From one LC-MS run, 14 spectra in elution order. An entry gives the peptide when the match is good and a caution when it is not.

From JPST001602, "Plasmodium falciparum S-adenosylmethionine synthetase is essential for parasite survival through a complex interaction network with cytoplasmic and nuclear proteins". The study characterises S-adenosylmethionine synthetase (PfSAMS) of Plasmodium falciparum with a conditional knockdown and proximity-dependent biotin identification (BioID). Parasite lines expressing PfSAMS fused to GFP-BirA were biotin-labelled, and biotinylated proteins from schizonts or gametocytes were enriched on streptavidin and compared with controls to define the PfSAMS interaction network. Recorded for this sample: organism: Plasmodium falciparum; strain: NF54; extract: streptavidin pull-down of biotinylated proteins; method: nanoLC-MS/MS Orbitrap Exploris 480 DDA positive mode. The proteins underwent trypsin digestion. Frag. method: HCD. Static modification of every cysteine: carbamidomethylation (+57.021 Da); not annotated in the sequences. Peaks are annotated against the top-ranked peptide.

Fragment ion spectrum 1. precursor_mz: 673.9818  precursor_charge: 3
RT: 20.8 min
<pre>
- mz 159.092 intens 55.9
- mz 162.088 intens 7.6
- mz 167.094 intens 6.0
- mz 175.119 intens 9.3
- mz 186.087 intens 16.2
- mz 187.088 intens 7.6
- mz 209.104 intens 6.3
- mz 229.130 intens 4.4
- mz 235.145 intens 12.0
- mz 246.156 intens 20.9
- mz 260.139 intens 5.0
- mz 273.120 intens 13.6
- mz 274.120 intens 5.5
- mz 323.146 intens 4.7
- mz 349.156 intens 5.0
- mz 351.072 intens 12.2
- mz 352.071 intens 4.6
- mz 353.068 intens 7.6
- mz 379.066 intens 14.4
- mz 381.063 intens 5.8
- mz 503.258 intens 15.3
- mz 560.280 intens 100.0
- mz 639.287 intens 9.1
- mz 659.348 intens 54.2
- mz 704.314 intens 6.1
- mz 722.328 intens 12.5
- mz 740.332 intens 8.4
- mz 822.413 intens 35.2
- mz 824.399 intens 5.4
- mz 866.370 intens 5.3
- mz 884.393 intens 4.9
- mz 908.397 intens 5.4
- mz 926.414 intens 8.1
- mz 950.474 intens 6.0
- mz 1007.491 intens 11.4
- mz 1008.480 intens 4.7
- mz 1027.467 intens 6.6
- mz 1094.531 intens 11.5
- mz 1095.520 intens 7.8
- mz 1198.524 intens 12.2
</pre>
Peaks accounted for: none made
Match: unidentified

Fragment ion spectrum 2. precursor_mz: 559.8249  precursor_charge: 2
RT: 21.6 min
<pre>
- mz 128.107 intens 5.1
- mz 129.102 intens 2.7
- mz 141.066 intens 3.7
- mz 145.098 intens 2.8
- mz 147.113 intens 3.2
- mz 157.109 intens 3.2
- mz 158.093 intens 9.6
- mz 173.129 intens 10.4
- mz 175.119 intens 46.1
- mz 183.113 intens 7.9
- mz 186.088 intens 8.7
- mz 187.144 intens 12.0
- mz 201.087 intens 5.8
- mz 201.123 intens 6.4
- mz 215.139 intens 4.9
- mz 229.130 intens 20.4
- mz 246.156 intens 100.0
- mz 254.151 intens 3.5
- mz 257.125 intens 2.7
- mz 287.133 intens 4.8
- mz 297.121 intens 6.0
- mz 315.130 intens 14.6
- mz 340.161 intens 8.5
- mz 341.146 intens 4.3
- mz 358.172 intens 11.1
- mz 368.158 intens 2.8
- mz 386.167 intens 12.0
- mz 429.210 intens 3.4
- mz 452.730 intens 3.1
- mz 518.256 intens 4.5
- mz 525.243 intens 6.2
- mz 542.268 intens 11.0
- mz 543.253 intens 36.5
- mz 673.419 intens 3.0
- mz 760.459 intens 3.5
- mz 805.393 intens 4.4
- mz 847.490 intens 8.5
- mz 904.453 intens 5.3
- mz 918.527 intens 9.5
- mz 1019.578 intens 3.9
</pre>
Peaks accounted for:
- 147.113: y1 +K
- 673.419: y6
- 760.459: y7 +S
- 847.490: y8 +S
- 918.527: y9 +A
- 1019.578: y10 +T
- 201.123: b2 +VT
- 129.102: y1-H2O
- 183.113: b2-H2O
- 254.151: b3-H2O
- 173.129: a2
Match: VTASSATLLQK
Conf.: 90%
Runners-up: none
Explained intensity: 15%
Bonds covered: 6 of 10

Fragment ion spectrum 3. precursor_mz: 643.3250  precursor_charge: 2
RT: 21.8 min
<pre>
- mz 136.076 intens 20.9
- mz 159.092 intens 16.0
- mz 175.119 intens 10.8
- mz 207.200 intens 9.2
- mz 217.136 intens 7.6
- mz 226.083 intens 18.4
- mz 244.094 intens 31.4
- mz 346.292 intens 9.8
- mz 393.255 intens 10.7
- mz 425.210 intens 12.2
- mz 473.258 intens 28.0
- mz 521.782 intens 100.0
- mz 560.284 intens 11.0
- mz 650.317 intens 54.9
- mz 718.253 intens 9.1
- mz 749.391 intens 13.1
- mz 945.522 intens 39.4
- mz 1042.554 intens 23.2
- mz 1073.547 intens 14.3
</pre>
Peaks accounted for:
- 425.210: y3 +YDK
- 650.317: y5 +PQ
- 749.391: y6 +V
- 945.522: y8 +PV
- 473.258: y8^2
- 1042.554: y9 +P
- 521.782: y9^2
- 244.094: b2 +EN
- 226.083: b2-H2O
- 136.076: immonium Y
Match: ENPPVVPQYDK
Conf.: 99%
Runners-up: none
Explained intensity: 78%
Bonds covered: 5 of 10

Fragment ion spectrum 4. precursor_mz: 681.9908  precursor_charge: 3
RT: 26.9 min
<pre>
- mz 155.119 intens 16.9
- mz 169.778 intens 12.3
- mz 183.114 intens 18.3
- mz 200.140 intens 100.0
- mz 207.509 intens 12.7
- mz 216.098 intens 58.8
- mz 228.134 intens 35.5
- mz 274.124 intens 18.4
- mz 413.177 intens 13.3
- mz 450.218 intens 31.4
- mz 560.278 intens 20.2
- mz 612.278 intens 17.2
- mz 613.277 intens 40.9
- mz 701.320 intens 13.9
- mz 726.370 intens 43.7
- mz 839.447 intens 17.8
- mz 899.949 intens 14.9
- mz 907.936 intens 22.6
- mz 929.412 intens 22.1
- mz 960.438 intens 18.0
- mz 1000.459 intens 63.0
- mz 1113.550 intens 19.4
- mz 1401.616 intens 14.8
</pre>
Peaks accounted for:
- 929.412: y8
- 1000.459: y9 +A
- 1113.550: y10 +I
- 1401.616: y12 +CQ
- 701.320: y12^2
- 216.098: b2 +TN
- 413.177: b4-H2O
Match: TNSQVICQIACAHIEGDK
Conf.: 90%
Runners-up: none
Explained intensity: 32%
Bonds covered: 5 of 17

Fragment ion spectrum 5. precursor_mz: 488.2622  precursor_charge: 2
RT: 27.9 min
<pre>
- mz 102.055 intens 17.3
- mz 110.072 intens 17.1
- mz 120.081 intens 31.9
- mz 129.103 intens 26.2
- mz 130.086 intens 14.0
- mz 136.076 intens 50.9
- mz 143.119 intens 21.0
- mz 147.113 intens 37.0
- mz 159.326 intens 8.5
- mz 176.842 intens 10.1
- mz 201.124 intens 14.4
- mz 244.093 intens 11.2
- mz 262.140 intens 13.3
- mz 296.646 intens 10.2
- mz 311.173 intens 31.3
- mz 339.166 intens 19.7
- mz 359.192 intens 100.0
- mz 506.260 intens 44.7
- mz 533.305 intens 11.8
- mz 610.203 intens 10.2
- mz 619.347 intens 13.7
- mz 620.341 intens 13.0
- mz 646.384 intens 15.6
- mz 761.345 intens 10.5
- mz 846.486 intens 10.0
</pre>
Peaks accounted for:
- 147.113: y1 +K
- 262.140: y2 +D
- 359.192: y3 +P
- 506.260: y4 +F
- 619.347: y5 +I
- 244.093: b3 +EGG
- 129.103: y1-H2O
- 130.086: y1-NH3
- 339.166: b4-H2O
- 102.055: a1
- 120.081: immonium F
Match: EGGLIFPDK
Conf.: 99%
Runners-up: none
Explained intensity: 58%
Bonds covered: 6 of 8

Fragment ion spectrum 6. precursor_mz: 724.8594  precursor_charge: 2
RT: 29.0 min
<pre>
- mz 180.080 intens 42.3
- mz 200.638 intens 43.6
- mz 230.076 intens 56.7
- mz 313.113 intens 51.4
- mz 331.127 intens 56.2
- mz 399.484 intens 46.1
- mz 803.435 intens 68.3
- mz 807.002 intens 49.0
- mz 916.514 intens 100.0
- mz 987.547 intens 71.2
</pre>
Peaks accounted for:
- 803.435: y7
- 916.514: y8 +I
- 987.547: y9 +A
- 230.076: b2 +DN
- 331.127: b3 +T
- 313.113: b3-H2O
Match: DNTMAIDNIVNTK
Conf.: 90%
Runners-up: none
Explained intensity: 69%
Bonds covered: 5 of 12

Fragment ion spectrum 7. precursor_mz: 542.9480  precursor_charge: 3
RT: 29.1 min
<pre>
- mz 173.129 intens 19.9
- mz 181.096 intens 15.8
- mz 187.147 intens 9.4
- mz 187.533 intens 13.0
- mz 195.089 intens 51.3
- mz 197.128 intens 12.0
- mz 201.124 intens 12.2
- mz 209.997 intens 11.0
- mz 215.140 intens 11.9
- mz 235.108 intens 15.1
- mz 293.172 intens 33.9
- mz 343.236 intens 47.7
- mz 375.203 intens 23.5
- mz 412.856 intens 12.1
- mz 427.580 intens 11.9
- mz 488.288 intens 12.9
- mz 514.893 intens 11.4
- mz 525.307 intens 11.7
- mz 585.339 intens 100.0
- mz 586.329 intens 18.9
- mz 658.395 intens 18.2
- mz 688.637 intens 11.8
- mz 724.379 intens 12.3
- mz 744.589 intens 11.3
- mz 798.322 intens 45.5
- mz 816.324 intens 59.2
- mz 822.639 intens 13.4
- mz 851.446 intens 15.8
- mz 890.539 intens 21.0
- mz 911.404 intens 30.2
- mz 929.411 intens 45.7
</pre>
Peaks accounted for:
- 375.203: y3 +NNK
- 488.288: y4 +L
- 585.339: y5 +P
- 293.172: y5^2
- 816.324: b6
- 929.411: b7 +L
- 798.322: b6-H2O
- 911.404: b7-H2O
Match: EWNRDDLLPLNNK
Conf.: 90%
Runners-up: none
Explained intensity: 47%
Bonds covered: 5 of 12

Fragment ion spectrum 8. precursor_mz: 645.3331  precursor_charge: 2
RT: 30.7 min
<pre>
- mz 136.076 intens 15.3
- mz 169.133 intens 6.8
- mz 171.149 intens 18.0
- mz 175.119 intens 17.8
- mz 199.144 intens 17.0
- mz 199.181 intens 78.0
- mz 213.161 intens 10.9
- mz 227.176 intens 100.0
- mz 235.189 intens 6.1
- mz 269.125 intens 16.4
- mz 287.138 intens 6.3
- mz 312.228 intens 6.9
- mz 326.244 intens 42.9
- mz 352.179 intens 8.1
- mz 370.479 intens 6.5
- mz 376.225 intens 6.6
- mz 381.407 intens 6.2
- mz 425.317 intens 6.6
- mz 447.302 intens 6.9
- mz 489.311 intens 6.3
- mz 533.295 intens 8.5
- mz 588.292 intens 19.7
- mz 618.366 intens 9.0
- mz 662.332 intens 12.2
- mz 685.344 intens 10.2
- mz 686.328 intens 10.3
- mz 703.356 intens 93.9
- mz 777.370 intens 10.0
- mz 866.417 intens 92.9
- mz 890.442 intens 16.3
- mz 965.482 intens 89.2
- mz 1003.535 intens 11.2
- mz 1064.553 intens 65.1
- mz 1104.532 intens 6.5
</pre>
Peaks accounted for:
- 175.119: y1 +R
- 533.295: y4 +MNL
- 662.332: y5 +E
- 777.370: y6 +D
- 890.442: y7 +I
- 1003.535: y8 +I
- 287.138: b3 +NAT
- 269.125: b3-H2O
Match: NATIIDEMNLR
Conf.: 90%
Runners-up: none
Explained intensity: 12%
Bonds covered: 6 of 10

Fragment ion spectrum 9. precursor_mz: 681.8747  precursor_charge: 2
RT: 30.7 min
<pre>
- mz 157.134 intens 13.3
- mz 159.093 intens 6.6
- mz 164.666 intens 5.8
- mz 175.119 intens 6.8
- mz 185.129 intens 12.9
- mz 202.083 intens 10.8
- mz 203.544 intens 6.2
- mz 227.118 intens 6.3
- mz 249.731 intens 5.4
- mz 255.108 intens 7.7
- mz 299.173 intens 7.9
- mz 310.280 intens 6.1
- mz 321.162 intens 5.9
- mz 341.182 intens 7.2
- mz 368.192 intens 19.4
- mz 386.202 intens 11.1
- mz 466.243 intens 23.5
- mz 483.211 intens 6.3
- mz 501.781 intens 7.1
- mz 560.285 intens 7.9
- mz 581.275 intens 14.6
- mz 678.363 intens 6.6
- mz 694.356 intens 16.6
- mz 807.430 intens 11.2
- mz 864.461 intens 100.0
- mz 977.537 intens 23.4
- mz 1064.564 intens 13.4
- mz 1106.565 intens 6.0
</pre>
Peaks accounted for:
- 175.119: y1 +R
- 466.243: y4 +AGY
- 581.275: y5 +D
- 694.356: y6 +I
- 807.430: y7 +L
- 864.461: y8 +G
- 977.537: y9 +I
- 1064.564: y10 +S
- 185.129: b2 +LA
- 299.173: b3 +N
- 386.202: b4 +S
- 321.162: y2-NH3
- 368.192: b4-H2O
- 157.134: a2
- 202.083: internal NS
Match: LANSIGLIDAGYR
Conf.: 99%
Runners-up: none
Explained intensity: 77%
Bonds covered: 9 of 12

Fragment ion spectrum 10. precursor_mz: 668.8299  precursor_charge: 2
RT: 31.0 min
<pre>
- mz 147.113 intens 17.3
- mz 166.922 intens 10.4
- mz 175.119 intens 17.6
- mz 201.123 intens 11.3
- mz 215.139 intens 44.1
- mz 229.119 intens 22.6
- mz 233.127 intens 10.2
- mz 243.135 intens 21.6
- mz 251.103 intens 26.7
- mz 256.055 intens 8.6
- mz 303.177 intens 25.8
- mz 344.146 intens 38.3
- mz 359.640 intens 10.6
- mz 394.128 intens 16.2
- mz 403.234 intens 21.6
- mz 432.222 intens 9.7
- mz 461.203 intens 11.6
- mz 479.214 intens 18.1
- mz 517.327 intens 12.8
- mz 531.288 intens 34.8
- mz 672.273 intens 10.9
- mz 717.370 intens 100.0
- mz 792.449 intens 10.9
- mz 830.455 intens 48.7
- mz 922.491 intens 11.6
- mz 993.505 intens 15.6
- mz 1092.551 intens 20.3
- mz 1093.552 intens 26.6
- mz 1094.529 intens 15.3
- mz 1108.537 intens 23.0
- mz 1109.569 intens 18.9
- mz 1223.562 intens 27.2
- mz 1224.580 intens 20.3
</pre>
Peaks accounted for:
- 175.119: y1 +R
- 303.177: y2 +Q
- 432.222: y3 +E
- 531.288: y4 +V
- 717.370: y5 +W
- 830.455: y6 +L
- 993.505: y7 +Y
- 1108.537: y8 +D
- 1223.562: y9 +D
- 229.119: b2 +ID
- 344.146: b3 +D
- 201.123: a2
- 394.128: internal DDY
Match: IDDYLWVEQR
Conf.: 99%
Runners-up: none
Explained intensity: 53%
Bonds covered: 9 of 9

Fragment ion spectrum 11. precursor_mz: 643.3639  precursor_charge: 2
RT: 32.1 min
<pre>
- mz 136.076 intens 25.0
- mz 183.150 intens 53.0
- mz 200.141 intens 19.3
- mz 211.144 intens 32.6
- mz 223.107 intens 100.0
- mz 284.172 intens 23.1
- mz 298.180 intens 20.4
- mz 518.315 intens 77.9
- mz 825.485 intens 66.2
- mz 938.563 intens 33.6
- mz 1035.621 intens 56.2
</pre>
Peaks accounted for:
- 284.172: y2 +HK
- 825.485: y7
- 938.563: y8 +L
- 1035.621: y9 +P
- 518.315: y9^2
- 223.107: a2
- 183.150: internal PL-CO
- 211.144: internal PL
- 136.076: immonium Y
Match: SYPLSLVLEHK
Conf.: 90%
Runners-up: none
Explained intensity: 92%
Bonds covered: 4 of 10

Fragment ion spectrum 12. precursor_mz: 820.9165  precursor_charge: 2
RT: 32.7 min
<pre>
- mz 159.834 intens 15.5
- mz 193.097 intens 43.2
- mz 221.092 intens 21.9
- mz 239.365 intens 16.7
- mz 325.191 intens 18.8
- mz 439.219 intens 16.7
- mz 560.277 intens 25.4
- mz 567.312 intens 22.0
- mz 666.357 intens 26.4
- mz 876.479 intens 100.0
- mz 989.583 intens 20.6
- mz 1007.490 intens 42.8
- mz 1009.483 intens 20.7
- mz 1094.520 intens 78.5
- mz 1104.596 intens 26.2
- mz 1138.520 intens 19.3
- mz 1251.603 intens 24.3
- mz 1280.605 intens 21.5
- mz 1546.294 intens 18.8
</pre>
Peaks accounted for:
- 439.219: y3 +EYK
- 666.357: y5 +NL
- 876.479: y7 +PL
- 989.583: y8 +L
- 1104.596: y9 +D
- 221.092: b2 +GY
- 193.097: a2
- 567.312: internal PLNLE
Match: GYNTTDLPLNLEYK
Conf.: 90%
Runners-up: none
Explained intensity: 48%
Bonds covered: 6 of 13

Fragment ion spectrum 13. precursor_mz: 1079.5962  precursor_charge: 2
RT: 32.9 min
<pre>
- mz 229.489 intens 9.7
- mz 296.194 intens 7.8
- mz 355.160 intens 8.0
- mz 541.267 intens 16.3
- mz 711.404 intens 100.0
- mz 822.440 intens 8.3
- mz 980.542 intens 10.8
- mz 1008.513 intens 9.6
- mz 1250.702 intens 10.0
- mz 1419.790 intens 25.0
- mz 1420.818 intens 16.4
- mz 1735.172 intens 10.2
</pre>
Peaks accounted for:
- 711.404: y6
- 1419.790: y12
- 980.542: y17^2
- 296.194: b3 +VVP
- 822.440: y7-NH3
- 355.160: internal EPQ
Match: VVPLSNEPQEIIQPPIQEK
Conf.: 60%
Runners-up: something unlisted 40%

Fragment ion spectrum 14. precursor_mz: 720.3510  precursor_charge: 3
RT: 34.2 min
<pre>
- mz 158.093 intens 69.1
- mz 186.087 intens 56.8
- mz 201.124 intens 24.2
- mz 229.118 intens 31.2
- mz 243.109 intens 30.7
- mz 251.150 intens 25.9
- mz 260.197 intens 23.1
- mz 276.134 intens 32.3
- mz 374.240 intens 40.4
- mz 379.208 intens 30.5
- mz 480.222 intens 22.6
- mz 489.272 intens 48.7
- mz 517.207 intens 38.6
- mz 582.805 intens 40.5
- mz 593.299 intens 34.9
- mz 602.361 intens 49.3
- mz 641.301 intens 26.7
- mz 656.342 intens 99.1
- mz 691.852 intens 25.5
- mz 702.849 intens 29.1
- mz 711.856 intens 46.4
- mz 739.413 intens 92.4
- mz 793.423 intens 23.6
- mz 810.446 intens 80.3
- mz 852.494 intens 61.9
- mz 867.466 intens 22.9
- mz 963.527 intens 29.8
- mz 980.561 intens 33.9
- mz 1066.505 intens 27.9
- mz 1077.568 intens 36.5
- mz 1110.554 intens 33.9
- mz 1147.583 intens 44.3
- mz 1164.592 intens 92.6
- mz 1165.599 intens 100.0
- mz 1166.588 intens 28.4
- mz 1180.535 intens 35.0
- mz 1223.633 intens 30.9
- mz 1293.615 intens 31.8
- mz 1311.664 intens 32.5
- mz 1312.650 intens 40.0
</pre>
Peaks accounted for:
- 641.301: y5
- 867.466: y7 +LI
- 1110.554: y9 +NE
- 1223.633: y10 +L
- 186.087: b2 +NA
- 243.109: b3 +G
- 158.093: a2
Match: NAGYNTTDVLNELINEHNK
Conf.: 90%
Runners-up: none
Explained intensity: 16%
Bonds covered: 6 of 18